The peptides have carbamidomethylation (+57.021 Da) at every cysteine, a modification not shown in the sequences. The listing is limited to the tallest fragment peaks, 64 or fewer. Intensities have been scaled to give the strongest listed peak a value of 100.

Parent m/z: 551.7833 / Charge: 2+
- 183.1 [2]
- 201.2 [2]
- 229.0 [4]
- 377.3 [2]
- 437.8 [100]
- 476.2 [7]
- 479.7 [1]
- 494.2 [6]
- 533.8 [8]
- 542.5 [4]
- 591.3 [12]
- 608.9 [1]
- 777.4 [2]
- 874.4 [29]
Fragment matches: 377.3 = y3 | 476.2 = y4 | 591.3 = y5 | 874.4 = y8 | 437.8 = y8^2 | 229.0 = b2 | 494.2 = b5-H2O | 201.2 = a2
Top candidate: EVPSVDVETK (confidence 0.99)
Modified residues: none; Elemental formula: C47H79N11O19; Theoretical neutral mass: 1101.5554 Da; Precursor error: -3.0 ppm; Explained intensity: 90%; Cleavages seen: 4 of 9; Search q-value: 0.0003; Precursor neutral mass: 1101.552 Da

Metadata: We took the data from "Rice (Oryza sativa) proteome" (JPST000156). The sample was sourced from Oryza sativa. The sample: material: undifferentiated cultured cells; extract: tryptic digest; fraction: IEF fraction 1. Cleaved with trypsin. Spectra from LTQ Orbitrap. Low-resolution MS/MS; allow 0.5 m/z on fragment masses.